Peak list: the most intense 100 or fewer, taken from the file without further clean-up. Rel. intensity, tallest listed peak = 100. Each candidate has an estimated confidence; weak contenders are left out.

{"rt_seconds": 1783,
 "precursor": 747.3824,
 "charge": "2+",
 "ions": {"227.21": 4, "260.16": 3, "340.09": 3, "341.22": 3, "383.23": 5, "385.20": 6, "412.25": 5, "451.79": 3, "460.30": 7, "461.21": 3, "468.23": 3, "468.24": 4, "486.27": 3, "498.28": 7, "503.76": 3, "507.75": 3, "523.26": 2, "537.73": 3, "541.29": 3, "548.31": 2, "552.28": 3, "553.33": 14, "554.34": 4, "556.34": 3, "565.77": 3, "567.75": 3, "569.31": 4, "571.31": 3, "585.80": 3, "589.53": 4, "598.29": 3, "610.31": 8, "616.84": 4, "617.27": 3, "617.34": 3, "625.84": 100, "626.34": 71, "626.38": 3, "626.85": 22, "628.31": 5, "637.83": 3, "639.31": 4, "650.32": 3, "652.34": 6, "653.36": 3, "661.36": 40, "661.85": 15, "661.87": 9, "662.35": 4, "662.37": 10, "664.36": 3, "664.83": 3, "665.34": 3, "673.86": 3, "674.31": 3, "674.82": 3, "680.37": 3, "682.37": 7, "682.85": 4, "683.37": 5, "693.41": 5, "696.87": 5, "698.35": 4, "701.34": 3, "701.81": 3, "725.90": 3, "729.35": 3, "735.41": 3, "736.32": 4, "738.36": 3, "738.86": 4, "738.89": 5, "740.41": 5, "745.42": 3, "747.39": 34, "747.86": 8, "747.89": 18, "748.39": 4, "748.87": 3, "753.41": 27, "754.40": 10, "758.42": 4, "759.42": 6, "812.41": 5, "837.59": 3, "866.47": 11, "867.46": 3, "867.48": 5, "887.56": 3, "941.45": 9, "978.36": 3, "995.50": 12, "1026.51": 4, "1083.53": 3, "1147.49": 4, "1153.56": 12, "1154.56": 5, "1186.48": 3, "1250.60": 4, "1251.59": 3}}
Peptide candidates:
1. TAAPASEIAEGLNLH, 0.99
Molecular formula: C64H104N18O23
Monoisotopic mass: 1492.7522 Da
Mass error: -1.3 ppm
Cleavages seen: 10 of 14
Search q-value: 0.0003
Source protein: ADP-ribosylation factor-like protein 3 (ARL3, P36405)
Protein's organism: Homo sapiens
Cleavage: one end was not made by the enzyme
Order taken from the database: T1-A2, G11-L12, N13-H15
Matched peaks:
* 383.23 = y3
* 553.33 = y5
* 682.37 = y6
* 753.41 = y7
* 866.47 = y8
* 995.50 = y9
* 1153.56 = y11
* 1250.60 = y12
* 625.84 = y12++
* 661.36 = y13++
* 341.22 = b4
* 412.25 = b5
* 628.31 = b7
* 812.41 = b9
* 941.45 = b10
* 664.36 = y6-H2O
* 735.41 = y7-H2O
* 610.31 = b7-H2O
* 554.34 = y5 13C
* 754.40 = y7 13C
* 867.46 = y8 13C
* 1154.56 = y11 13C
* 1251.59 = y12 13C

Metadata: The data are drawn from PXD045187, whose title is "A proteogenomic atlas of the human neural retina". The biological source of the sample is Homo sapiens. The protein sample was treated with chymotrypsin for digestion. Data acquired on timsTOF Pro 2. Fragment tolerance: 0.5 m/z.